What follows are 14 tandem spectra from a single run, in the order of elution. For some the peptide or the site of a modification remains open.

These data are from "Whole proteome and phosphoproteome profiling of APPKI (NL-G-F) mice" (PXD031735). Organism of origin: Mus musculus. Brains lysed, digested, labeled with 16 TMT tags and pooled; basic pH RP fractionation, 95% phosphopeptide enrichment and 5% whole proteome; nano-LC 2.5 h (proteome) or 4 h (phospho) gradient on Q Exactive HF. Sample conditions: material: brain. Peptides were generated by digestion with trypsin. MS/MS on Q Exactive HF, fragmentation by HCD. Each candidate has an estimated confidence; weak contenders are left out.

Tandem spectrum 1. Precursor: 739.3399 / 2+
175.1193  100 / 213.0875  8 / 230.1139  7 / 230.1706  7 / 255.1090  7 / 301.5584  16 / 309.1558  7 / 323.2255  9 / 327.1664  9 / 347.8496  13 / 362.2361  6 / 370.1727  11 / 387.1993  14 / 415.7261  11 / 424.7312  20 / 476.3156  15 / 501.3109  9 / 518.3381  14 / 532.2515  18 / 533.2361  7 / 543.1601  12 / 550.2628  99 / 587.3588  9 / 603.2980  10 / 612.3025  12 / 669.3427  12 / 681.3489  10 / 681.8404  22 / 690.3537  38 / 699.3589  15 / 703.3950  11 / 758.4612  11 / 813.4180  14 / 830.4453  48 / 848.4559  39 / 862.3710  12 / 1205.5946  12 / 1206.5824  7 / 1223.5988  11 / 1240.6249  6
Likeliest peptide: (+304.21)-GRS(+79.97)QDYPDR
Posterior probability: 0.99
Ion assignments:
y1	175.1193
int. PD	213.0875
b1	362.2361
y3-NH3	370.1727
y3	387.1993
b5-H3PO4^2+	415.7261
b2-NH3	501.3109
b2	518.3381
y4-H2O	532.2515
y4-NH3	533.2361
y4	550.2628
b3-H3PO4	587.3588
b8-H3PO4^2+	603.2980
parent-H3PO4^2+	690.3537
b5-H3PO4	830.4453
y7-H3PO4	862.3710
b8-H3PO4	1205.5946

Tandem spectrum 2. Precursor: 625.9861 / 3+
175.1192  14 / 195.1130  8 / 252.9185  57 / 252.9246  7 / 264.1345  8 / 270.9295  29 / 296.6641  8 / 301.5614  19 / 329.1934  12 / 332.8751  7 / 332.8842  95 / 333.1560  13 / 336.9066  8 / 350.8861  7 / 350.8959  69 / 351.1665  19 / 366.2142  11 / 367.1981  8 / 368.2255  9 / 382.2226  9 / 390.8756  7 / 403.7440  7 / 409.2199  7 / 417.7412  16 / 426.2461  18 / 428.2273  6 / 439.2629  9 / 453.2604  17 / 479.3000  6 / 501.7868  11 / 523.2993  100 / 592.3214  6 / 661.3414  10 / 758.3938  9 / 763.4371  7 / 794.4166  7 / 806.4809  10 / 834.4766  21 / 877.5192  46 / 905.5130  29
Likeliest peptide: (+304.21)-RGSSAAAPPSS(+79.97)PPPGR
Posterior probability: 0.95
Ion assignments:
y1	175.1192
y6-H3PO4^2+	296.6641
y3	329.1934
b5^2+	382.2226
y4-NH3	409.2199
b6^2+	417.7412
y4	426.2461
b7^2+	453.2604
b8^2+	501.7868
y5	523.2993
y6-H3PO4	592.3214
b5	763.4371
a6	806.4809
b6	834.4766
a7	877.5192
b7	905.5130

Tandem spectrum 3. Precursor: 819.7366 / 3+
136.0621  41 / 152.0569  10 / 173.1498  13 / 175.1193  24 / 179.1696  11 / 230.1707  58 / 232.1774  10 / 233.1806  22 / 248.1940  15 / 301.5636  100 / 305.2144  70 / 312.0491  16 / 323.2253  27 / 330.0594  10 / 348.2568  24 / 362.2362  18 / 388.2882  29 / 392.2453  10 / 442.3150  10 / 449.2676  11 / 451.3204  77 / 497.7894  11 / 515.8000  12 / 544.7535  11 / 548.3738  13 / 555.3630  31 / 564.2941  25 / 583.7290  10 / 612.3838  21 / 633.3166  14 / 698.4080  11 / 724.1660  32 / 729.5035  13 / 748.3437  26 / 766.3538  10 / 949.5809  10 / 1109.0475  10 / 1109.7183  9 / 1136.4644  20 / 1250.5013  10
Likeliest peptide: (+304.21)-GSDSDS(+79.97)EGDNPEK(+304.21)K(+304.21)
Posterior probability: 0.75
Could also be: (+304.21)-GSDS(+79.97)DSEGDNPEK(+304.21)K(+304.21) (prob. 0.20)
The fragments leave the site open.
Ion assignments, assuming the first:
tag ion	305.2144
b1	362.2362
y2^2+	442.3150
b2	449.2676
y1	451.3204
y4^2+	555.3630
b3	564.2941
y5^2+	612.3838
b4-H2O	633.3166
y7^2+	698.4080
b5-H2O	748.3437
b5	766.3538
y4	1109.7183
b9-H3PO4	1136.4644
b10-H3PO4	1250.5013

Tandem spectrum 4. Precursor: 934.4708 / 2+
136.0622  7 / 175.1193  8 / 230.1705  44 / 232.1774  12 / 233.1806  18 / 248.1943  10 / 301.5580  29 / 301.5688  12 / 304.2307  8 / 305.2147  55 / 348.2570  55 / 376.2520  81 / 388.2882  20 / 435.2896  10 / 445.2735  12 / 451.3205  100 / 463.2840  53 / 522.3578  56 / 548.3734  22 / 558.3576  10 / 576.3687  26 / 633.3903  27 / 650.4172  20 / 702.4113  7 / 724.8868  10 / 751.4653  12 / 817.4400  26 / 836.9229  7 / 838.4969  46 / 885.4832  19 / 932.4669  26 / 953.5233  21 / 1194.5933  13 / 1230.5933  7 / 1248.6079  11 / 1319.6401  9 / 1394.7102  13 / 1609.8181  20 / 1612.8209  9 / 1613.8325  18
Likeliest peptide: (+304.21)-ASLGS(+79.97)DDSTQAK(+304.21)
Posterior probability: 0.99
Ion assignments:
tag ion	305.2147
a1	348.2570
b1	376.2520
a2	435.2896
b2-H2O	445.2735
y1	451.3205
b2	463.2840
y2	522.3578
a3	548.3734
b3-H2O	558.3576
b3	576.3687
b4	633.3903
y3	650.4172
b5-H3PO4	702.4113
y4	751.4653
b6-H3PO4	817.4400
y5	838.4969
parent-H3PO4^2+	885.4832
b7-H3PO4	932.4669
y6	953.5233
y9-H3PO4	1194.5933
b10-H3PO4	1248.6079
b11-H3PO4	1319.6401
y11-H3PO4	1394.7102

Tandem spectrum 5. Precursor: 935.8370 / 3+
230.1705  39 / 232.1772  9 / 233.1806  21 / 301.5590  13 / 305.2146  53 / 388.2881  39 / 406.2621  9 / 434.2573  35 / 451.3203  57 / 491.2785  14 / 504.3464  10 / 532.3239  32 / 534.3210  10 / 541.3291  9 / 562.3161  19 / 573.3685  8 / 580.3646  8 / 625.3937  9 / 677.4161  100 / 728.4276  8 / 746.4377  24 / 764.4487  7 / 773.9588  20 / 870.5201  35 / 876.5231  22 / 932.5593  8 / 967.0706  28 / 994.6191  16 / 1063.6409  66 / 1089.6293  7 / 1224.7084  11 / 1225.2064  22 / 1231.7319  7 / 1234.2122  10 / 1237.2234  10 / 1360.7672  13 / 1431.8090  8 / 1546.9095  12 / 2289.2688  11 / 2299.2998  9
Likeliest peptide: (+304.21)-EGAK(+304.21)S(+79.97)PAEAK(+304.21)S(+79.97)PEK(+304.21)
Posterior probability: 0.99
Ion assignments:
tag ion	305.2146
a1	406.2621
b1	434.2573
y1	451.3203
b2	491.2785
int. AK(+304.21)	504.3464
b5-H3PO4^2+	532.3239
a3	534.3210
b3	562.3161
y2	580.3646
y6-H3PO4^2+	625.3937
y3	677.4161
y4-H3PO4	746.4377
y9-H3PO4^2+	773.9588
b10-H3PO4^2+	932.5593
b4	994.6191
b5-H3PO4	1063.6409
b7-H3PO4	1231.7319
b8-H3PO4	1360.7672
b9-H3PO4	1431.8090
y9-H3PO4	1546.9095

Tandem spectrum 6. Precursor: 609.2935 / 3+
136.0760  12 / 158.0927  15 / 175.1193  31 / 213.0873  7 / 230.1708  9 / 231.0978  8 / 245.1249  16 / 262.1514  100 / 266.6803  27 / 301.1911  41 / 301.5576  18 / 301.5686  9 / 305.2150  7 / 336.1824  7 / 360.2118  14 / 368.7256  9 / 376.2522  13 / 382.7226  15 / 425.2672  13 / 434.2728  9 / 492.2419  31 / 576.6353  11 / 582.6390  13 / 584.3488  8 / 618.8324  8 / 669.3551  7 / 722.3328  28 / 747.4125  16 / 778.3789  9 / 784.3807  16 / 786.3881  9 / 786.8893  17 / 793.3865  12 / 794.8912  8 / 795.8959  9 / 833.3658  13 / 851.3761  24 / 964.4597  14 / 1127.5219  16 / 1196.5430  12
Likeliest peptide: (+304.21)-ARS(+79.97)YIETETESR
Posterior probability: 0.99
Ion assignments:
Y immonium	136.0760
y1-NH3	158.0927
y1	175.1193
int. ET-H2O	213.0873
int. ET	231.0978
y2-NH3	245.1249
y2	262.1514
b2^2+	266.6803
b3-H3PO4^2+	301.1911
tag ion	305.2150
b1	376.2522
b4-H3PO4^2+	382.7226
y4	492.2419
parent-H3PO4^3+	576.6353
b8-H3PO4^2+	618.8324
b9-H3PO4^2+	669.3551
y6	722.3328
y7-H2O	833.3658
y7	851.3761
y8	964.4597
y9	1127.5219
y10-H3PO4	1196.5430

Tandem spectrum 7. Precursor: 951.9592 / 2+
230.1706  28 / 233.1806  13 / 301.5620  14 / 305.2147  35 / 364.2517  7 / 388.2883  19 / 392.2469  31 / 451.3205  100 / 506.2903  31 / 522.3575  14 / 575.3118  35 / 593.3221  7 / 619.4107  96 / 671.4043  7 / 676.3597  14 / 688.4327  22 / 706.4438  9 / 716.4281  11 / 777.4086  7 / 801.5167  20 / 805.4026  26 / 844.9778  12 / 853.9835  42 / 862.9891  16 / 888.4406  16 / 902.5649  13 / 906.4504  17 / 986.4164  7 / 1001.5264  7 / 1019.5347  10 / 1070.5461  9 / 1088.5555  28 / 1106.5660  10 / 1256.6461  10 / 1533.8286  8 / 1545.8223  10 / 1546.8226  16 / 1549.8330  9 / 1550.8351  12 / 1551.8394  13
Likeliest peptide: (+304.21)-SNST(+79.97)ETLS(+79.97)PAK(+304.21)
Posterior probability: 0.80
Could also be: (+304.21)-SNS(+79.97)TETLS(+79.97)PAK(+304.21) (prob. 0.20)
The fragments leave the site open.
Ion assignments, assuming the first:
tag ion	305.2147
a1	364.2517
b1	392.2469
y1	451.3205
b2	506.2903
y2	522.3575
b3-H2O	575.3118
b3	593.3221
y3	619.4107
b4-H3PO4	676.3597
y4-H3PO4	688.4327
y5-H3PO4	801.5167
b5-H3PO4	805.4026
y6-H3PO4	902.5649
b6-H3PO4	906.4504
b6-H2O	986.4164
b7-H3PO4	1019.5347

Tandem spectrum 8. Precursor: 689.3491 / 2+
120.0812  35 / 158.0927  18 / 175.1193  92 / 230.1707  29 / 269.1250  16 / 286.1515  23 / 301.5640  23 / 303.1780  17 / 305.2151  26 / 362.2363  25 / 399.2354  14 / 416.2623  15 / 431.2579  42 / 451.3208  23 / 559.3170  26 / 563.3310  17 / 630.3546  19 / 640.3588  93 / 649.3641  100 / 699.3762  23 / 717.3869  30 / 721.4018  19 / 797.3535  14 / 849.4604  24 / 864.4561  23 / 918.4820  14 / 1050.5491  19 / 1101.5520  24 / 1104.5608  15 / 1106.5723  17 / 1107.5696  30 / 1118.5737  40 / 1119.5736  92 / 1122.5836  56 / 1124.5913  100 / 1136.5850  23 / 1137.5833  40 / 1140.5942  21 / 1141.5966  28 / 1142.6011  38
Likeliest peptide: (+304.21)-GS(+79.97)QASFLQR
Posterior probability: 0.99
Ion assignments:
F immonium	120.0812
y1-NH3	158.0927
y1	175.1193
y2-NH3	286.1515
y2	303.1780
tag ion	305.2151
b1	362.2363
y3-NH3	399.2354
y3	416.2623
b2-H3PO4	431.2579
b3-H3PO4	559.3170
y4	563.3310
b4-H3PO4	630.3546
parent-H3PO4^2+	640.3588
b5-H3PO4	717.3869
y6	721.4018
b5-H2O	797.3535
y7	849.4604
b6-H3PO4	864.4561
y8-H3PO4	918.4820

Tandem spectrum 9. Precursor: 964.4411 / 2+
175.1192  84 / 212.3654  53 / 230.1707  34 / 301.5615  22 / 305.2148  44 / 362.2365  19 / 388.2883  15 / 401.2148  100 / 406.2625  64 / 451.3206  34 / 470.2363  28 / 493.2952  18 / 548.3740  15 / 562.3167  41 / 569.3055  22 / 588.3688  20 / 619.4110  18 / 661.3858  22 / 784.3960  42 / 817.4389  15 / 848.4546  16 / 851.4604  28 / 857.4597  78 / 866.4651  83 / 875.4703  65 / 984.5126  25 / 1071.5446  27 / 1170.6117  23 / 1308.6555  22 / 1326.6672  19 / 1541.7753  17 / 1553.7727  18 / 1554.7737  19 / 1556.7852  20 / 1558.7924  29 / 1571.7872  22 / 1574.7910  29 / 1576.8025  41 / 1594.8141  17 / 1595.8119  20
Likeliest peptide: (+304.21)-TSS(+79.97)VSSISQVS(+79.97)PER
Posterior probability: 0.98
Ion assignments:
y1	175.1192
tag ion	305.2148
y3	401.2148
b1	406.2625
y4-H3PO4	470.2363
b2	493.2952
b3-H3PO4	562.3167
y5-H3PO4	569.3055
b4-H3PO4	661.3858
y7-H3PO4	784.3960
y9-H3PO4	984.5126
y10-H3PO4	1071.5446
y11-H3PO4	1170.6117

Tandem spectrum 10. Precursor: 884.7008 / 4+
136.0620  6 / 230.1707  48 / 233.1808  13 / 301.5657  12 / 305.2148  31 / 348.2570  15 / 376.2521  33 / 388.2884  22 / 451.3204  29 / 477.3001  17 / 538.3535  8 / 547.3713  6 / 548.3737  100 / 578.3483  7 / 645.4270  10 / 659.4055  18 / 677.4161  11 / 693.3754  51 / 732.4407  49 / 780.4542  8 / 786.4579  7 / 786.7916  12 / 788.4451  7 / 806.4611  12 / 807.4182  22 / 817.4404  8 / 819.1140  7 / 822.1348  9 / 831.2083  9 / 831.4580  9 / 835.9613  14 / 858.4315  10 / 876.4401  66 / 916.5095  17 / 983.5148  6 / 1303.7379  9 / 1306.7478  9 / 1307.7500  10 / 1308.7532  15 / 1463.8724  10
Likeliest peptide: (+304.21)-ATTDNS(+79.97)PSS(+79.97)K(+304.21)AEDGPAK(+304.21)EEPK(+304.21)
Posterior probability: 0.50
Could also be: (+304.21)-ATTDNS(+79.97)PS(+79.97)SK(+304.21)AEDGPAK(+304.21)EEPK(+304.21) (prob. 0.45)
The fragments leave the site open.
Ion assignments, assuming the first:
tag ion	305.2148
a1	348.2570
b1	376.2521
y1	451.3204
b2	477.3001
y2	548.3737
b3	578.3483
y3-H2O	659.4055
y3	677.4161
b4	693.3754
y8^2+	732.4407
y4-H2O	788.4451
y4	806.4611
b5	807.4182
b6-H3PO4	876.4401
y8	1463.8724

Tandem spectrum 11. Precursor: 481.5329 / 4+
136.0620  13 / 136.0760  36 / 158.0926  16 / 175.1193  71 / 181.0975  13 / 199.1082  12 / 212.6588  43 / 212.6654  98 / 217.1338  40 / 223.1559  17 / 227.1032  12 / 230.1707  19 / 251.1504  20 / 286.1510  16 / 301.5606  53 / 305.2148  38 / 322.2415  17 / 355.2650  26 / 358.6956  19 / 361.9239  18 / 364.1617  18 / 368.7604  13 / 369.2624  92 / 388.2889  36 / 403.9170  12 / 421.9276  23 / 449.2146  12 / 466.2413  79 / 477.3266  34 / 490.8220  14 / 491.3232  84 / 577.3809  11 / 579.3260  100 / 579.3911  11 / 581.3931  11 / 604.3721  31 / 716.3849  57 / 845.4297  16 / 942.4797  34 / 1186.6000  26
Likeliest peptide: (+304.21)-K(+304.21)PFPEHLYQR
Posterior probability: 0.99
Ion assignments:
Y immonium	136.0760
y1-NH3	158.0926
y1	175.1193
int. PE-CO	199.1082
int. HL-CO	223.1559
int. PE	227.1032
int. HL	251.1504
y2-NH3	286.1510
tag ion	305.2148
y5^2+	358.6956
int. PEH	364.1617
b1^2+	369.2624
y3-NH3	449.2146
y3	466.2413
b3^2+	491.3232
y4	579.3260
b5^2+	604.3721
y5	716.3849
y6	845.4297
y7	942.4797
y9	1186.6000

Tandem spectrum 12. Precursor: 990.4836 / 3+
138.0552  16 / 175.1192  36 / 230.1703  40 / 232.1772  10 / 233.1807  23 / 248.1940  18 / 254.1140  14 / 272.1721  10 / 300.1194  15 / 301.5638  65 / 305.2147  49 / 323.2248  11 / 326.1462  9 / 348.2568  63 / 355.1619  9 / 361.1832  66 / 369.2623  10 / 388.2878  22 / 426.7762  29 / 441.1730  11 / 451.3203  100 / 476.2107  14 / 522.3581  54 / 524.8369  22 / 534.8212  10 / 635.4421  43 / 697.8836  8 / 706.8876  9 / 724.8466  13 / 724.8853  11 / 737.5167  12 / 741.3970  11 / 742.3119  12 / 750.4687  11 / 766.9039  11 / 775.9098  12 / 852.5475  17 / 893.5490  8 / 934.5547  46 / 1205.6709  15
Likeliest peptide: (+304.21)-K(+304.21)DS(+79.97)FSQESS(+79.97)PSSPSDLAK(+304.21)
Posterior probability: 0.70
Could also be: (+304.21)-K(+304.21)DS(+79.97)FSQES(+79.97)SPSSPSDLAK(+304.21) (prob. 0.15); (+304.21)-K(+304.21)DSFS(+79.97)QESS(+79.97)PSSPSDLAK(+304.21) (prob. 0.05)
The fragments leave the site open.
Ion assignments, assuming the first:
int. PSD	300.1194
tag ion	305.2147
b1^2+	369.2623
b2^2+	426.7762
y1	451.3203
y2	522.3581
b4-H3PO4^2+	534.8212
y3	635.4421
b7-H3PO4^2+	706.8876
b1	737.5167
y4	750.4687
b2	852.5475
y6	934.5547
y9	1205.6709

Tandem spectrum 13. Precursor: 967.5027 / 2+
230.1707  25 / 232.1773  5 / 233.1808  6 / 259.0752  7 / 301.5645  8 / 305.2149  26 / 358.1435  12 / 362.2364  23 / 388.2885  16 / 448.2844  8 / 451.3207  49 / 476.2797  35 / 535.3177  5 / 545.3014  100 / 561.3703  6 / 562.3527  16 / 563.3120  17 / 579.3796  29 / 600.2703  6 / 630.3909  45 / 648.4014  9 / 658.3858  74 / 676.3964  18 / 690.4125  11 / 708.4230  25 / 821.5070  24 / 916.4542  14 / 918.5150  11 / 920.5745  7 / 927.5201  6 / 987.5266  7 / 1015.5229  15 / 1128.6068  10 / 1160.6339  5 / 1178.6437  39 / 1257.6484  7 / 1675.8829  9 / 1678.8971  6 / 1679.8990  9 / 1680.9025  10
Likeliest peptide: [+304.2071]-GNS[+79.9663]LPC[+58.0055]VLEQK[+304.2071]
Posterior probability: 0.90
Ion assignments:
int. PC[+58.0055]	259.0752
tag ion	305.2149
int. PC[+58.0055]V	358.1435
b1	362.2364
a2	448.2844
y1	451.3207
b2	476.2797
b3-H3PO4	545.3014
y2-H2O	561.3703
y2-NH3	562.3527
y2	579.3796
int. PC[+58.0055]VLE	600.2703
b4-H3PO4	658.3858
y3-H2O	690.4125
y3	708.4230
y4	821.5070
b6-H3PO4	916.4542
parent-H3PO4^2+	918.5150
y5	920.5745
b7-H3PO4	1015.5229
b8-H3PO4	1128.6068
y7-H2O	1160.6339
y7	1178.6437
b9-H3PO4	1257.6484

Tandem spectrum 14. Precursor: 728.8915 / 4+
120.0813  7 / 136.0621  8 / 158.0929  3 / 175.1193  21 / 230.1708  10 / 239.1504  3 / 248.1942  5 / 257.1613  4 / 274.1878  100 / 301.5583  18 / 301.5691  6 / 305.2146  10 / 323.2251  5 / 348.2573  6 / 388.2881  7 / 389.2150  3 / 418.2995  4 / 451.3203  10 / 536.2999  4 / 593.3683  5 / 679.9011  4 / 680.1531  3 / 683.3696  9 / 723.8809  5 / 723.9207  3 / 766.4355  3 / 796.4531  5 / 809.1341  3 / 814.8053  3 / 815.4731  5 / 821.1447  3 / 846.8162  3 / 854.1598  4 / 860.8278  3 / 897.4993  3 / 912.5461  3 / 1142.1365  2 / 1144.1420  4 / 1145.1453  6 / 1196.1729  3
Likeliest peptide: (+304.21)-GSSFLTSK(+304.21)DS(+79.97)S(+79.97)LK(+304.21)LDVR
Posterior probability: 0.70
Could also be: (+304.21)-GSSFLTS(+79.97)K(+304.21)DS(+79.97)SLK(+304.21)LDVR (prob. 0.15); (+304.21)-GSSFLTS(+79.97)K(+304.21)DSS(+79.97)LK(+304.21)LDVR (prob. 0.10)
The fragments leave the site open.
Ion assignments, assuming the first:
F immonium	120.0813
y1-NH3	158.0929
y1	175.1193
y2-NH3	257.1613
y2	274.1878
tag ion	305.2146
y3	389.2150
b3	536.2999
b4	683.3696
b9^2+	766.4355
b5	796.4531
b6	897.4993